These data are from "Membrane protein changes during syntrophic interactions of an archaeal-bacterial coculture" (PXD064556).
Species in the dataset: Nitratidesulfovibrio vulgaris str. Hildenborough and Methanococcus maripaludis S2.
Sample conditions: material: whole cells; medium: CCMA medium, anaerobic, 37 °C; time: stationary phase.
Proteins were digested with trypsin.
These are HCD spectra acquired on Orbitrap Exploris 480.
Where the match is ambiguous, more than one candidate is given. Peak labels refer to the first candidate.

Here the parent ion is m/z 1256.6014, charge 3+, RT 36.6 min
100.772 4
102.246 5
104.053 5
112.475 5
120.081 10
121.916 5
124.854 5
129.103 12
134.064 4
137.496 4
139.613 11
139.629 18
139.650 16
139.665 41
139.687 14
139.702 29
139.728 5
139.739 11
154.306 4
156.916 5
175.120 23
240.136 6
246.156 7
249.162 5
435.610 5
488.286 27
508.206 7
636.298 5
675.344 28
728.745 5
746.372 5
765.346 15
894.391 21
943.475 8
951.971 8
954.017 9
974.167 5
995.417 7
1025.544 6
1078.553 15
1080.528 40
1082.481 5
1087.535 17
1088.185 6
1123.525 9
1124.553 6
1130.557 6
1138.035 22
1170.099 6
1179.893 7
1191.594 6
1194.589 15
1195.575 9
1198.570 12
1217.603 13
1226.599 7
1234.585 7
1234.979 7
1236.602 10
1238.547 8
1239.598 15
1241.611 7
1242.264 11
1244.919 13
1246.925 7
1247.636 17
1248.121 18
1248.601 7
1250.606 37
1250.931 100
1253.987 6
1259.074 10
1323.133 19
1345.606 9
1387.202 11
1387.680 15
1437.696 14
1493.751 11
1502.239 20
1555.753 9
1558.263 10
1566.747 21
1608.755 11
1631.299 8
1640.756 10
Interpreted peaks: 175.12: y1 +R, 488.29: y4 +EAL, 1078.55: y9, 675.34: y11++ +RD, 1080.53: y18++, 1138.04: y19++ +D, 1194.59: y20++ +I, 1323.13: y22++ +EQ, 1387.20: y23++ +K, 1437.70: y24++ +T, 1502.24: y25++ +E, 1566.75: y26++ +E, 1198.57: y30+++, 508.21: b5, 636.30: b6 +K, 765.35: b7 +E, 894.39: b8 +E, 995.42: b9 +T, 1123.53: b10 +K, 1608.76: b14, 1345.61: b23++, 1640.76: b28++, 1250.61: precursor-H2O+++, 1250.93: precursor-NH3+++, 120.08: immonium F
Peptide call: SSGFEKEETKEQIDTYFNGIDRDFQVTDEALR, strong
Precursor mass error: +6.0 ppm | Share of listed intensity explained: 47% | Backbone bonds with an ion: 14 of 31 | Order not shown by the fragments: G3-E5, E11-Q12, T15-D21, R22-D23, F24-D28, E29-L31